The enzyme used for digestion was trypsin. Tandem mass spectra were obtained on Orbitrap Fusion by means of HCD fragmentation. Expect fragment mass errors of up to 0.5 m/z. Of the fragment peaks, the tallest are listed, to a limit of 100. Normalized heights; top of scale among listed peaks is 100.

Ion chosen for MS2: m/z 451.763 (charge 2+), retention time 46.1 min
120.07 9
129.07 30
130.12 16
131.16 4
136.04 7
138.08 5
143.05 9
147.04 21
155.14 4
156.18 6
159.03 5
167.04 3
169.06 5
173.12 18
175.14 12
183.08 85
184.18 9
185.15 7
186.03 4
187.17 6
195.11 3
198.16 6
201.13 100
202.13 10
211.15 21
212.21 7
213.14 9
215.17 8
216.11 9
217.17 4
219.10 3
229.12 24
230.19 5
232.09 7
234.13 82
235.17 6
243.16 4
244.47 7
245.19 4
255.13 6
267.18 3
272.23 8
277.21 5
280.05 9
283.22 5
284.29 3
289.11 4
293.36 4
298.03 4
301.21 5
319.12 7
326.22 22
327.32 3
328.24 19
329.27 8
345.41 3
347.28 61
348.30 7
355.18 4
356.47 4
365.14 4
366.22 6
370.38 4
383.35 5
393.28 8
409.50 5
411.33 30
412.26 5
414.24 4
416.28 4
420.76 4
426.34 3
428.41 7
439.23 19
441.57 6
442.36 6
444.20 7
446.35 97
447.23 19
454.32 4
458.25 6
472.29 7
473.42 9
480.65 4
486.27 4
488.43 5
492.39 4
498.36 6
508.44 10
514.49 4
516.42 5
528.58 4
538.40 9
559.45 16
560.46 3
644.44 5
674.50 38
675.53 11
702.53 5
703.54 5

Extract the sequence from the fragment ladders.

Precursor (2+) at m/z 451.763: neutral mass 901.511 Da.

The y series is read from the C-terminus and starts from water plus a proton (19.018):
y1 147.04: +128.02 = K/Q
y2 234.13: +87.09 = S
y3 347.28: +113.15 = L/I
y4 446.35: +99.07 = V
y5 559.45: +113.10 = L/I
y6 674.50: +115.05 = D
MH+ - last y ion: 228.02 = possibly D + L/I, or E + V, or M + P, or N + N

These singly charged ions give only part of the sequence: [gap 228.02]DLVLS(K/Q). Any L could be I.

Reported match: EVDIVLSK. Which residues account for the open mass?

- EV: calculated 228.111, observed 228.02
Total: 901.512 Da calculated, 901.511 Da from the precursor.

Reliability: 0.99
Marked peaks:
| m/z | ion |
|---|---|
| 201.13 | a2+ |
| 446.35 | y4+ |
| 234.13 | y2+ |
| 347.28 | y3+ |
| 674.50 | y6+ |
| 129.07 | y1-H2O+ |
| 229.12 | b2+ |
| 326.22 | b3-H2O+ |
| 211.15 | b2-H2O+ |
| 147.04 | y1+ |
| 447.23 | y4+ M+1 |
| 439.23 | b4-H2O+ |
| 559.45 | y5+ |
| 675.53 | y6+ M+1 |
| 216.11 | y2-H2O+ |
| 538.40 | b5-H2O+ |
| 560.46 | y5+ M+1 |